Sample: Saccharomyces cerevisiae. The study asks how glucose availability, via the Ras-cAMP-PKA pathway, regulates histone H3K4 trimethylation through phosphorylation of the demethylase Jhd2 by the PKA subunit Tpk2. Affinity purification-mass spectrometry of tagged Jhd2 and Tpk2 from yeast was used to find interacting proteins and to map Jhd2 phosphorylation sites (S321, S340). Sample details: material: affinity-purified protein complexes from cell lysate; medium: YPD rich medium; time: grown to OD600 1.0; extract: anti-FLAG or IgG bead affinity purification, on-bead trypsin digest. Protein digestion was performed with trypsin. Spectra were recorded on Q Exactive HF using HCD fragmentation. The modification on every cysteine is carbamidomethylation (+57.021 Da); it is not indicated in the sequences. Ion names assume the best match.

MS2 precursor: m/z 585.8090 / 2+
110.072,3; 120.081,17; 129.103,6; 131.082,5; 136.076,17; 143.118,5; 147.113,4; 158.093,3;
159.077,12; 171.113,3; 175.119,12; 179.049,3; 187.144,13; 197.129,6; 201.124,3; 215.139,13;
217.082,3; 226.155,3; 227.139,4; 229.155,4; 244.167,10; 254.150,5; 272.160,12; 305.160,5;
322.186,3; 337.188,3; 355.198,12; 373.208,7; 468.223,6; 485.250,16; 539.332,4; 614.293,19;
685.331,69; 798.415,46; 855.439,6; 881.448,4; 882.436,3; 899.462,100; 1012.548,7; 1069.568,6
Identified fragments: 175.12 y1 +R | 322.19 y2 +F | 485.25 y3 +Y | 614.29 y4 +E | 685.33 y5 +A | 798.42 y6 +I | 899.46 y7 +T | 1012.55 y8 +L | 1069.57 y9 +G | 159.08 b2 +TG | 272.16 b3 +L | 373.21 b4 +T | 158.09 y1-NH3 | 305.16 y2-NH3 | 468.22 y3-NH3 | 881.45 y7-H2O | 882.44 y7-NH3 | 254.15 b3-H2O | 355.20 b4-H2O | 131.08 a2 | 244.17 a3 | 143.12 internal GL-CO | 171.11 internal GL | 187.14 internal LT-CO | 197.13 internal LT-H2O | 215.14 internal LT | 120.08 imm F | 136.08 imm Y
Top hit: TGLTIAEYFR (0.50); or TGITLAEYFR (0.50)
Measured neutral mass: 1169.603 Da